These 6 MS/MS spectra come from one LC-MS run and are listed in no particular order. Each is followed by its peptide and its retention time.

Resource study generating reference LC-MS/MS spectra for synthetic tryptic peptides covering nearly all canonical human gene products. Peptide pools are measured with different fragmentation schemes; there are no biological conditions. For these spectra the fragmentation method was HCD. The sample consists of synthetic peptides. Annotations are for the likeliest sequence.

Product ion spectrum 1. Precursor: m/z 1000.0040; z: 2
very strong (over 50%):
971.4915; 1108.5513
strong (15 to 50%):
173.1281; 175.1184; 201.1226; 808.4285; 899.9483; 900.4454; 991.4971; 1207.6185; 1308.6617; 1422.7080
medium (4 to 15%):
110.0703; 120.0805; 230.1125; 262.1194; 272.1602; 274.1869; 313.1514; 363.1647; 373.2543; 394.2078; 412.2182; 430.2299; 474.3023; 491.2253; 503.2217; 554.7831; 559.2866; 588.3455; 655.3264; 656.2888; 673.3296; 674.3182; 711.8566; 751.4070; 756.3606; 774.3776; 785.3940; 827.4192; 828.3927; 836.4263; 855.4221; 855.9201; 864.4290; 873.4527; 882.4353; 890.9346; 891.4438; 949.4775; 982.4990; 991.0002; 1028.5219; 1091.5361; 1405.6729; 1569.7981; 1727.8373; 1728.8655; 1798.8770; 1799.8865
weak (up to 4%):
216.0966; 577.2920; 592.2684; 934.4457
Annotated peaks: y1 at 175.12 | y2 at 274.19 | y3 at 373.25 | y4 at 474.30 | y5 at 588.35 | y6 at 751.41 | y7 at 808.43 | y8 at 971.49 | y9 at 1108.55 | y9++ at 554.78 | y10 at 1207.62 | y11 at 1308.66 | y12 at 1422.71 | y12++ at 711.86 | y13++ at 785.39 | y15 at 1727.84 | y15++ at 864.43 | y16 at 1798.88 | y16++ at 899.95 | y17++ at 949.48 | b2 at 201.12 | b3 at 272.16 | b5 at 430.23 | b6 at 577.29 | b10 at 1028.52 | y12-NH3 at 1405.67 | y15-H2O++ at 855.42 | y15-NH3++ at 855.92 | y16-H2O++ at 890.93 | b5-H2O at 412.22 | b6-H2O at 559.29 | b7-H2O at 673.33 | b7-NH3 at 674.32 | b8-H2O at 774.38 | b9-H2O at 873.45 | a2 at 173.13 | p-H2O++ at 991.00 | p-NH3++ at 991.50 | int NT at 216.10 | int AGT at 230.11 | int FN at 262.12 | int TFN at 363.16 | immonium H at 110.07 | immonium F at 120.08 | y16++ M+1 at 900.45 | y16 M+1 at 1799.89
Call: TVAGTFNTVHYGYNTVVR
Assignment confidence: high
Recorded at 37.4 min

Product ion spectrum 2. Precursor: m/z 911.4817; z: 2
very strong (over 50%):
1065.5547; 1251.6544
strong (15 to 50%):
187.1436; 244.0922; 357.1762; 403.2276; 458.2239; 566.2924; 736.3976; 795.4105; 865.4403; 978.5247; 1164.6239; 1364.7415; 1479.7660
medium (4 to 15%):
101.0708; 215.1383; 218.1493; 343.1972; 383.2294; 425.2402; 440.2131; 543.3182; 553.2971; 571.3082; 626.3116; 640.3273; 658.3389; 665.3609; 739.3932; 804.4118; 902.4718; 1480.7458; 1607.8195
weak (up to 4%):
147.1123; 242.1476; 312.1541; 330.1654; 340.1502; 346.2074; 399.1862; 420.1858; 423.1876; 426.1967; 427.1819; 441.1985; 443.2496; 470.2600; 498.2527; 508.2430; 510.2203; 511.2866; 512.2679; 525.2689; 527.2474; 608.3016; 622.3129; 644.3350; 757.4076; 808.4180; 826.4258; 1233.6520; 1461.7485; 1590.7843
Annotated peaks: y1 at 147.11 | y2 at 218.15 | y3 at 346.21 | y4 at 403.23 | y5 at 566.29 | y6 at 665.36 | y7 at 736.40 | y8 at 865.44 | y9 at 978.52 | y10 at 1065.55 | y11 at 1164.62 | y12 at 1251.65 | y13 at 1364.74 | y14 at 1479.77 | y15 at 1607.82 | y15++ at 804.41 | b2 at 215.14 | b3 at 343.20 | b4 at 458.22 | b5 at 571.31 | b6 at 658.34 | b7 at 757.41 | y12-H2O at 1233.65 | y14-H2O at 1461.75 | y15-NH3 at 1590.78 | y15-H2O++ at 795.41 | b4-H2O at 440.21 | b4-NH3 at 441.20 | b5-H2O at 553.30 | b6-H2O at 640.33 | b7-H2O at 739.39 | b8-H2O at 826.43 | a2 at 187.14 | p-H2O++ at 902.47 | int LQ at 242.15 | int QD at 244.09 | int SLE-H2O at 312.15 | int SLE at 330.17 | int LQD at 357.18 | int YGQA at 420.19 | int LQDL at 470.26 | immonium Q at 101.07
Call: TLQDLSVSLEAVYGQAK
Assignment confidence: high
Recorded at 50.3 min

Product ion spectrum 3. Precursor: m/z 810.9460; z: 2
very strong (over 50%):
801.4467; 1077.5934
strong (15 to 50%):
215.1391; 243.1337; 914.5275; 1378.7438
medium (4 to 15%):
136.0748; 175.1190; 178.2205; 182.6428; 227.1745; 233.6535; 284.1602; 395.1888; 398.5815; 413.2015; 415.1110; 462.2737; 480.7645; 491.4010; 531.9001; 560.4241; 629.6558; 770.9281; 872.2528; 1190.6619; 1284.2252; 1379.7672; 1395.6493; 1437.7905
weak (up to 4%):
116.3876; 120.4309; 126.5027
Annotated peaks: y1 at 175.12 | y7 at 801.45 | y8 at 914.53 | y9 at 1077.59 | y12 at 1378.74 | b2 at 243.13 | b4-H2O at 413.20 | a2 at 215.14 | immonium Y at 136.07
Call: LESTLYLPELSLSR
Assignment confidence: high
Recorded at 52.5 min

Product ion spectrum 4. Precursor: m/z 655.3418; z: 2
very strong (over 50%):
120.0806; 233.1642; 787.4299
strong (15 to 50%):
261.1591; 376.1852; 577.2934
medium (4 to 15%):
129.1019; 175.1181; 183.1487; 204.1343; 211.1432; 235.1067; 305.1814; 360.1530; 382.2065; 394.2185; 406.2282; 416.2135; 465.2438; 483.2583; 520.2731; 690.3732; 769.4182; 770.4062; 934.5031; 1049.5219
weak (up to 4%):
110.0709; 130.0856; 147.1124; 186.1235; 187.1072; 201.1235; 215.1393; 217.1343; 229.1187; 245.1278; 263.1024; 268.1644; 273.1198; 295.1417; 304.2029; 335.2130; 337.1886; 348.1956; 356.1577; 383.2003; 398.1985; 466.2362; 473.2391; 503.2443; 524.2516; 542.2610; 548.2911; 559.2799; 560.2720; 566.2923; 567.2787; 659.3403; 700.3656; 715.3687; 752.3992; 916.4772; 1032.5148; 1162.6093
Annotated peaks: y1 at 147.11 | y2 at 204.13 | y3 at 305.18 | y4 at 406.23 | y5 at 520.27 | y6 at 577.29 | y7 at 690.37 | y8 at 787.43 | y8++ at 394.22 | y9 at 934.50 | y10 at 1049.52 | y11 at 1162.61 | b2 at 261.16 | b3 at 376.19 | y1-H2O at 129.10 | y1-NH3 at 130.09 | y2-H2O at 186.12 | y2-NH3 at 187.11 | y5-NH3 at 503.24 | y6-H2O at 559.28 | y6-NH3 at 560.27 | y8-H2O at 769.42 | y8-NH3 at 770.41 | y9-H2O at 916.48 | a2 at 233.16 | a3 at 348.20 | int PI-CO at 183.15 | int LD-CO at 201.12 | int PI at 211.14 | int FP-CO at 217.13 | int LD at 229.12 | int DF-CO at 235.11 | int FP at 245.13 | int DF at 263.10 | int PIG at 268.16 | int GNT at 273.12 | int DFP at 360.15 | int PIGN at 382.21 | int LDFP at 473.24 | int PIGNT at 483.26 | immonium F at 120.08
Call: FLDFPIGNTTGK
Assignment confidence: high
Recorded at 48.3 min

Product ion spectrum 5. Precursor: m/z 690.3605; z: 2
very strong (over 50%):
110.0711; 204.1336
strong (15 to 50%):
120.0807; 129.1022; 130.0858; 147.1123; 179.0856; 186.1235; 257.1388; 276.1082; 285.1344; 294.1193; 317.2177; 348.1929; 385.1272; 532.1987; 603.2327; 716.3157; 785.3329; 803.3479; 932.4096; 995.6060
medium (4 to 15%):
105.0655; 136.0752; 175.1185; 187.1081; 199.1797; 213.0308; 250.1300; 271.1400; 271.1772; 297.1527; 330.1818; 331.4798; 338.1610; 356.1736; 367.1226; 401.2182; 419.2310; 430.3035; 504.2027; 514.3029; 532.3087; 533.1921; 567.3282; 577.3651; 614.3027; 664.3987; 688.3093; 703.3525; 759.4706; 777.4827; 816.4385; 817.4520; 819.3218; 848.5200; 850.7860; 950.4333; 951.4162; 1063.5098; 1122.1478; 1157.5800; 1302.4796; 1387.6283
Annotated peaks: y1 at 147.11 | y2 at 204.13 | y3 at 317.22 | y4 at 430.30 | y5 at 577.37 | y6 at 664.40 | y7 at 777.48 | y8 at 848.52 | b3 at 385.13 | b4 at 532.20 | b5 at 603.23 | b6 at 716.32 | b7 at 803.35 | b9 at 1063.51 | y1-H2O at 129.10 | y1-NH3 at 130.09 | y2-H2O at 186.12 | y2-NH3 at 187.11 | y7-H2O at 759.47 | b3-H2O at 367.12 | b7-H2O at 785.33 | b8-H2O at 932.41 | a4 at 504.20 | int HF-CO at 257.14 | int HF at 285.13 | int LSF-H2O at 330.18 | int LSF at 348.19 | int HFA at 356.17 | int FALS at 419.23 | immonium H at 110.07 | immonium F at 120.08
Call: SC(cam)HFALSFLIGK
Assignment confidence: high
Recorded at 54.5 min

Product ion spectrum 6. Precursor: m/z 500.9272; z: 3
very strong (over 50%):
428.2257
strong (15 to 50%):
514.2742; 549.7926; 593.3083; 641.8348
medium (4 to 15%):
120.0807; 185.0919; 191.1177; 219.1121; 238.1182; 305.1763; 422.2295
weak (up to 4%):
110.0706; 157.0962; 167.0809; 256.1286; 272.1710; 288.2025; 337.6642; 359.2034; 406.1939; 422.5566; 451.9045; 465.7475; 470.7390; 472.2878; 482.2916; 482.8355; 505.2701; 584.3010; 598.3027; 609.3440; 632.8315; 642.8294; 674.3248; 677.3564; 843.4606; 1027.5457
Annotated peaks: y2 at 272.17 | y3 at 359.20 | y4 at 472.29 | y5 at 609.34 | y5++ at 305.18 | y7 at 843.46 | y7++ at 422.23 | y8++ at 465.75 | y9 at 1027.55 | y9++ at 514.27 | y10++ at 549.79 | y11++ at 593.31 | y12++ at 641.83 | y12+++ at 428.23 | y13++ at 677.36 | y13+++ at 451.90 | b2 at 219.11 | y9-H2O++ at 505.27 | y11-H2O++ at 584.30 | y12-H2O++ at 632.83 | a2 at 191.12 | int PS-CO at 157.10 | int PS-H2O at 167.08 | int PS at 185.09 | int APS-H2O at 238.12 | int APS at 256.13 | immonium H at 110.07 | immonium F at 120.08
Call: FAPSAPSPHHISPR
Assignment confidence: high
Recorded at 26.1 min